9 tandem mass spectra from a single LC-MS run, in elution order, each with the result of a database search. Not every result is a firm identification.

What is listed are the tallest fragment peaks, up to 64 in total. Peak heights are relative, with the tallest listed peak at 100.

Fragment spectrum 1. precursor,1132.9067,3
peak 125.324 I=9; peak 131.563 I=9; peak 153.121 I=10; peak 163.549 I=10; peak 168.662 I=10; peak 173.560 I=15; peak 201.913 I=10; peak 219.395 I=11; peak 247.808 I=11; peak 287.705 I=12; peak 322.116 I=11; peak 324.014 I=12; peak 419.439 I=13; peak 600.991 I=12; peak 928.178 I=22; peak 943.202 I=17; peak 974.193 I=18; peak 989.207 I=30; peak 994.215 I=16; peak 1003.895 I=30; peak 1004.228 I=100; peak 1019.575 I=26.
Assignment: none found

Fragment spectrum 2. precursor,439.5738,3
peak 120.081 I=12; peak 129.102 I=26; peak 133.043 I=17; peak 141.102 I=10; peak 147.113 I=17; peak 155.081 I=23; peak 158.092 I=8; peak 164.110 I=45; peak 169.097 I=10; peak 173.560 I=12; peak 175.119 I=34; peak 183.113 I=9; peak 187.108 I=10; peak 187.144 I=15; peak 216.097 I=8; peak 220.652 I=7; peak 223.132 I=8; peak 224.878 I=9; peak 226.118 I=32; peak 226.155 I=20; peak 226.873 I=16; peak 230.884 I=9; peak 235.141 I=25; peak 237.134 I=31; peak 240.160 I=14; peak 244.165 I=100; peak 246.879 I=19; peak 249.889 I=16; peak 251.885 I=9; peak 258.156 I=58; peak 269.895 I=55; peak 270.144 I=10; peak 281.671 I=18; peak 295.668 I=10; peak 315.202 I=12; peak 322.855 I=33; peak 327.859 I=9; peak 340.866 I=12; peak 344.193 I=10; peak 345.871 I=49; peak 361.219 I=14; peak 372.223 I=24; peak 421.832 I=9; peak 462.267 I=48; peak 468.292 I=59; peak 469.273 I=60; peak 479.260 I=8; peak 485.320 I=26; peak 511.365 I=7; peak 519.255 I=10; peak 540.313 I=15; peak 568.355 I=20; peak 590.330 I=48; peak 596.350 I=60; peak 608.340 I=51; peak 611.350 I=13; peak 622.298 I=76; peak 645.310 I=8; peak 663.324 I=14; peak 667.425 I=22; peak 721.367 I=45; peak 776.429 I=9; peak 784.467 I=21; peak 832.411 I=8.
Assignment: RTPLQVC(cam)TSVR 98%
Error: -2.6 ppm
Order not fixed by the main ion series: R1-T2, P3-L4, S9-V10
Explained peaks: 622.298 (y5), 596.350 (b5), 468.292 (b4), 258.156 (b2), 462.267 (y4), 721.367 (y6), 175.119 (y1), 568.355 (a5), 133.043 (C(cam) immonium), 361.219 (y3), 344.193 (y3-NH3), 158.092 (y1-NH3)

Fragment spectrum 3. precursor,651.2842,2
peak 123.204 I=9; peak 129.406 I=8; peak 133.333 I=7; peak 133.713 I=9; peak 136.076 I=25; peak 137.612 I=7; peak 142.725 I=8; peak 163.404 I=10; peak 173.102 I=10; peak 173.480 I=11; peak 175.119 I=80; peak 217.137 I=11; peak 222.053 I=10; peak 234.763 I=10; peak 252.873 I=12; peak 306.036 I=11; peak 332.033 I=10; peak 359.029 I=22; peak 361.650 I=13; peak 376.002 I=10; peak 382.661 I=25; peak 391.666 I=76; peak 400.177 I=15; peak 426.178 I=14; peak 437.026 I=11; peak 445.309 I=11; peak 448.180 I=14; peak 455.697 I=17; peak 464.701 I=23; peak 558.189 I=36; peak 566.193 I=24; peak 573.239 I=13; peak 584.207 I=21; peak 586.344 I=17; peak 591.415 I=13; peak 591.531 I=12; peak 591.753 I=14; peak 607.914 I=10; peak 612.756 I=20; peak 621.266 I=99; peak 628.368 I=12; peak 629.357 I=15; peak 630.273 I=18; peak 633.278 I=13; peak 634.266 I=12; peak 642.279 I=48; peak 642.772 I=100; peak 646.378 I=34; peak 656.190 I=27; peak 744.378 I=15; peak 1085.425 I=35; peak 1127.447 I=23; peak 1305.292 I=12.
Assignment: unknown

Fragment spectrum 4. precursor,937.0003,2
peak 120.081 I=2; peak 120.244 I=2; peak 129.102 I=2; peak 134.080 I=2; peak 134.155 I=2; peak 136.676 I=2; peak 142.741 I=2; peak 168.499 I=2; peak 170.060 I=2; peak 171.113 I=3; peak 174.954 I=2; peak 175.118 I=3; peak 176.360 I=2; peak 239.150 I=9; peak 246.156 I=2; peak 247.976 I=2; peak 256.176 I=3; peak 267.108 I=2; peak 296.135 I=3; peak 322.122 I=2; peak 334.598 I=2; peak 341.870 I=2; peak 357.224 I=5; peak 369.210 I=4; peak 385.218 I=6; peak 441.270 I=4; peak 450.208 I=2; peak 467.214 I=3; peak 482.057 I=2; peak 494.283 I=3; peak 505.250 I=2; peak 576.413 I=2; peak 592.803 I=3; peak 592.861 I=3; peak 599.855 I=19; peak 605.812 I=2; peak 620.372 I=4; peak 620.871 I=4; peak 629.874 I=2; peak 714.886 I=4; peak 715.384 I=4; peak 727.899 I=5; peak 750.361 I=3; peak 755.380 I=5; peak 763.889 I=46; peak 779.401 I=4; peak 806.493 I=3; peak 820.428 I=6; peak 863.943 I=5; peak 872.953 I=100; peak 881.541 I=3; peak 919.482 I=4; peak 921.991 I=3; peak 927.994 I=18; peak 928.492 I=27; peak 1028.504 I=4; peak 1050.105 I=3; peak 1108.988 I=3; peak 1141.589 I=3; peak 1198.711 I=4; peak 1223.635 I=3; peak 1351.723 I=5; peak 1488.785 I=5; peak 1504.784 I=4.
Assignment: no reliable match

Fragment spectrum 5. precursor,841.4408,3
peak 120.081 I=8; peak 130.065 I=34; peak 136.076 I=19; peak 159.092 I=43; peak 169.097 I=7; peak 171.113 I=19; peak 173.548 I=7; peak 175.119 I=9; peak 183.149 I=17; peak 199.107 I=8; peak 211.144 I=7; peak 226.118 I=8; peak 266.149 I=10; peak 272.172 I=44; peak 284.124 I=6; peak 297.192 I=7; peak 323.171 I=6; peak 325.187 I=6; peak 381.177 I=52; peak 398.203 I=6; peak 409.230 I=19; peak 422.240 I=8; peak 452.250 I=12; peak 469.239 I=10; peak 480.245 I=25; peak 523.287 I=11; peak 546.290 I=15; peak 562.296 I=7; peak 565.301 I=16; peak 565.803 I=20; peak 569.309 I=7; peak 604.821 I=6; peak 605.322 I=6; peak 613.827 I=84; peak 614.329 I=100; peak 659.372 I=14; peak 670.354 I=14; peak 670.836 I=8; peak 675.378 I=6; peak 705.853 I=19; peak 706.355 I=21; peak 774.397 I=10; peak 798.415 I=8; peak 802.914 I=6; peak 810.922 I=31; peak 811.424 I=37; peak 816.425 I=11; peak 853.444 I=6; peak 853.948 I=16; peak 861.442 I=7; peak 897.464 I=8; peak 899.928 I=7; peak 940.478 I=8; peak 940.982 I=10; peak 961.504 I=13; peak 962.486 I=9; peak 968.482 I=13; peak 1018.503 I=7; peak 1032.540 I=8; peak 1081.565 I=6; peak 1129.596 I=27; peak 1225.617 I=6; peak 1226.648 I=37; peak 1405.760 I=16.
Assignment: no confident match

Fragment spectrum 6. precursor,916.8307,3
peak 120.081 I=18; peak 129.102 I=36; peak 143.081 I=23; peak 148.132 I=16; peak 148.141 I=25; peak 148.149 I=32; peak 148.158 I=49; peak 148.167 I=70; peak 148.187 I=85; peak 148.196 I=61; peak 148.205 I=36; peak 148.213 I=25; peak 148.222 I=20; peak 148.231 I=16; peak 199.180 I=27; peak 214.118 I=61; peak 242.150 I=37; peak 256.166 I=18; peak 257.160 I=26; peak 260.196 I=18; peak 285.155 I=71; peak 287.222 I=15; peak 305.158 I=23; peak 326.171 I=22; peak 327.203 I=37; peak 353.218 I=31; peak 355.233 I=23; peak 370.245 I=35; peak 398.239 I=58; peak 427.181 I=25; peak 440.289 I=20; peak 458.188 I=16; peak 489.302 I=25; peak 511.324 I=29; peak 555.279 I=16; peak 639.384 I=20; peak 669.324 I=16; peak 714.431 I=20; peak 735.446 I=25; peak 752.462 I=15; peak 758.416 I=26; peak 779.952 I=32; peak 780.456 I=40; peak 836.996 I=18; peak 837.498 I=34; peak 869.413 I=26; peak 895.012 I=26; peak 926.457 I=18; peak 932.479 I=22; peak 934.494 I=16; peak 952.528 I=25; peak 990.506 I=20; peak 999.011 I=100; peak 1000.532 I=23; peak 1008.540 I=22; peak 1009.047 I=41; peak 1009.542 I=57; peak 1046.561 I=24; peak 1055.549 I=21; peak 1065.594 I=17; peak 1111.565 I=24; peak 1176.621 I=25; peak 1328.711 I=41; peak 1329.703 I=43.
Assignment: AAAALLQIPEAEKNPHLMDFVTQIK 90%
Error: +0.8 ppm
Order not fixed by the main ion series: P9-N14, P15-D19, F20-V21, T22-Q23, I24-K25
Explained peaks: 999.011 (y17²⁺), 285.155 (b4), 214.118 (b3), 398.239 (b5), 1329.703 (y11 isotope), 1328.711 (y11), 327.203 (AAAL internal), 129.102 (y1-H2O), 370.245 (y3-H2O), 511.324 (b6), 257.160 (a4), 427.181 (PEAE internal), 489.302 (y4), 735.446 (y6), 143.081 (b2), 355.233 (LLQ internal), 1055.549 (y18²⁺), 990.506 (y17-NH3²⁺), 639.384 (b7), 120.081 (F immonium), 256.166 (AAL internal), 260.196 (y2), 555.279 (PEAEK internal), 669.324 (PEAEKN internal), 752.462 (b8)

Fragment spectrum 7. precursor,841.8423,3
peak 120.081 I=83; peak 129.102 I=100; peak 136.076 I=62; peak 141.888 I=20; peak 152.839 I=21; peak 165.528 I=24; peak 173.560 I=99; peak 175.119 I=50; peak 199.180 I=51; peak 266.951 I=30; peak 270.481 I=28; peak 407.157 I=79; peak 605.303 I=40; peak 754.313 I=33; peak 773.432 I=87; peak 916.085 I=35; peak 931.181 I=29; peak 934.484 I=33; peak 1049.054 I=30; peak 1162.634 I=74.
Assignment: not identified

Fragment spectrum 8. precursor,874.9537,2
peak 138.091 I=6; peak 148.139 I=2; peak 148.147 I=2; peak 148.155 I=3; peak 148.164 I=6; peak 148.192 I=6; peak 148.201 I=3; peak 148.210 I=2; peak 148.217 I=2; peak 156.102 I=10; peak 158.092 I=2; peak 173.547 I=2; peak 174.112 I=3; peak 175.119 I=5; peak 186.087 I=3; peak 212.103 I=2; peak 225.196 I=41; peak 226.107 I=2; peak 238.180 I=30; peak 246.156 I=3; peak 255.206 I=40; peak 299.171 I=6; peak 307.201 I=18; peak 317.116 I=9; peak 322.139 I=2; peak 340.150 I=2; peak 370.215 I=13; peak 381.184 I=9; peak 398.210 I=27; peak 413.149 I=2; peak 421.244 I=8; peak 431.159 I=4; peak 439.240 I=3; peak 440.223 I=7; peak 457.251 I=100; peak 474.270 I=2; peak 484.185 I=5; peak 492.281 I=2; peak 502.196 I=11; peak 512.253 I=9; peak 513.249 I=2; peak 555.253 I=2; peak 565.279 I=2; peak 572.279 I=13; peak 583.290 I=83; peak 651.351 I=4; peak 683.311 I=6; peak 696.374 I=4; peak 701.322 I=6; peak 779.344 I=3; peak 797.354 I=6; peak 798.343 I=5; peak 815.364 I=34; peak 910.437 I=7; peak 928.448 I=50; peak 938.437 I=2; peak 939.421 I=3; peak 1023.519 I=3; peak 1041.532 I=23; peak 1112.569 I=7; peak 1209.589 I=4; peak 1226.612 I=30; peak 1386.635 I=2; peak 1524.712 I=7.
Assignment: none found

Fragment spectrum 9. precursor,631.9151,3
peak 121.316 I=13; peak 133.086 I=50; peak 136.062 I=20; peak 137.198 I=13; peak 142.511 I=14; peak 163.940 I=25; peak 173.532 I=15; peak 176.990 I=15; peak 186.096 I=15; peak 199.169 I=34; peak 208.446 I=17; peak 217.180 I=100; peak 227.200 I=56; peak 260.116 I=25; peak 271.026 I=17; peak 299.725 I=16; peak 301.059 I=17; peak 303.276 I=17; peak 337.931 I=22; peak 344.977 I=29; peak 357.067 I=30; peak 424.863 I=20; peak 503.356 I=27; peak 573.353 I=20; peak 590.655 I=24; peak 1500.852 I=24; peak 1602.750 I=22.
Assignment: unidentified

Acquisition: Protein cleavage by trypsin. Data acquired on Orbitrap Fusion.